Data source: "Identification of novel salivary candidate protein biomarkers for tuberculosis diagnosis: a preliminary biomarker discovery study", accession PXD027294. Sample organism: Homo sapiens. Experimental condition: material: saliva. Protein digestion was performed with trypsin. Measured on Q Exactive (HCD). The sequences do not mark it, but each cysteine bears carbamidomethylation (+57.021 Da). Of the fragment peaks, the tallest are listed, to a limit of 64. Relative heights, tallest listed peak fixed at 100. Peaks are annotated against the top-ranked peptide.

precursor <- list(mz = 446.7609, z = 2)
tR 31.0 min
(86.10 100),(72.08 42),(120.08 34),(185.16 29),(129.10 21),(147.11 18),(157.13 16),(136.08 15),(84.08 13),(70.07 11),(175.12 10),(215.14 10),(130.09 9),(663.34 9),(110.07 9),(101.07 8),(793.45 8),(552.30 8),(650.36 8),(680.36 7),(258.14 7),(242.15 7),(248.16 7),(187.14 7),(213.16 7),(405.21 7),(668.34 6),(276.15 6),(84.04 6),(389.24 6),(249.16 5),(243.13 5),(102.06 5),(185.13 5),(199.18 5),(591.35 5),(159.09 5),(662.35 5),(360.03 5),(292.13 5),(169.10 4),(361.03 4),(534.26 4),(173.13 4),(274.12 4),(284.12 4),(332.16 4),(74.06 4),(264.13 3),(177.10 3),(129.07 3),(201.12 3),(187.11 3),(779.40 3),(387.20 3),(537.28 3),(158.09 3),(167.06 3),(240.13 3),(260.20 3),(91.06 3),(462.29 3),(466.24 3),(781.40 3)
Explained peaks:
y1 +K 147.11
y2 +E 276.15
y5 +IYQ 680.36
y6 +I 793.45
b2 +VI 213.16
y1-18 129.10
y1-17 130.09
y2-18 258.14
y5-18 662.35
y5-17 663.34
a2 185.16
internal-YQ-28 264.13
internal-YQ 292.13
internal-IYQ 405.21
immonium V 72.08
immonium E-18 84.04
immonium K-17 84.08
immonium L/I 86.10
immonium Q 101.07
immonium E 102.06
immonium Y 136.08
Top candidate: VIIYQEK
Posterior probability: 45%
Other candidates: LVAGEYLK (5%)
Precursor neutral mass: 891.507 Da